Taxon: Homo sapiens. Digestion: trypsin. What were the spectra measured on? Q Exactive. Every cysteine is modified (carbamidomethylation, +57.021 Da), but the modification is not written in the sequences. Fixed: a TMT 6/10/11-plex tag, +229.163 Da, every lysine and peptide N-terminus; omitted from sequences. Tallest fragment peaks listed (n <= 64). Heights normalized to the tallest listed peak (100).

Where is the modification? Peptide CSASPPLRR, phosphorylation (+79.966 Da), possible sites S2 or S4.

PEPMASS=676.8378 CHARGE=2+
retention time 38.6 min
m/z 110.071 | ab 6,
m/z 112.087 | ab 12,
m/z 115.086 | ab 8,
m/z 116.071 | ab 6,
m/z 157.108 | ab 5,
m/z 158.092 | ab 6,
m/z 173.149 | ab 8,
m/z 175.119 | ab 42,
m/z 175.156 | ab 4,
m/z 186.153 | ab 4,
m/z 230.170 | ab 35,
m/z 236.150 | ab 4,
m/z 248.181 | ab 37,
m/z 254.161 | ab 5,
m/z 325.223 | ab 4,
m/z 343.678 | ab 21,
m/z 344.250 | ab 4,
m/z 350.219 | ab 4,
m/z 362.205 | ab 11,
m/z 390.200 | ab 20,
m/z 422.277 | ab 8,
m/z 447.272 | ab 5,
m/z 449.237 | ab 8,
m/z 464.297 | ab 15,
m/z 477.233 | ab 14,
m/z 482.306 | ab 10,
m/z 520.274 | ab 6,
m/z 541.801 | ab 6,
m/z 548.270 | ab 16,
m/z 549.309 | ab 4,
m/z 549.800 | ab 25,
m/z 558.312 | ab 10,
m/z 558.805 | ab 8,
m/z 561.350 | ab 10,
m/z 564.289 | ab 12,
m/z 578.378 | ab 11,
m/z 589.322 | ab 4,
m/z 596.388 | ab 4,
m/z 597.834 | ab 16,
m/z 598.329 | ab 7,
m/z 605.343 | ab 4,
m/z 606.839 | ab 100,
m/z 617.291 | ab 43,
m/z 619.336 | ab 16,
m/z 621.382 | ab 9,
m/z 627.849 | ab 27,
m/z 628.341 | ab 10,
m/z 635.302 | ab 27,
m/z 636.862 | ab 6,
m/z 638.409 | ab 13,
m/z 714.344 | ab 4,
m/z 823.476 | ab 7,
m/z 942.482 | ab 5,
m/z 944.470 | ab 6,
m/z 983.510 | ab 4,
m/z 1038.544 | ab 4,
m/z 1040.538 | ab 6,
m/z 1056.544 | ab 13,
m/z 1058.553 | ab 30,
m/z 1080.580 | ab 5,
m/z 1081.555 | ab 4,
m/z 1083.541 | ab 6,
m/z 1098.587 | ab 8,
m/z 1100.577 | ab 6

Position of the modification: S4. Written out: CSAS[Phospho]PPLRR. The observation of b2 at 477.233 and b3 at 548.270 is consistent with S4 and inconsistent with S2.

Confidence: very high
What each peak is:
y1	175.119
y5	638.409
b1	390.200
b2	477.233
b3	548.270
y1-18	157.108
y1-17	158.092
y5-17	621.382
b4-98	617.291
b5-98	714.344
b8-98	1080.580
a1	362.205
a2	449.237
a3	520.274
p-98(2+)	627.849
internal PPLR	464.297
R-17 immonium	112.087
whole tag	230.170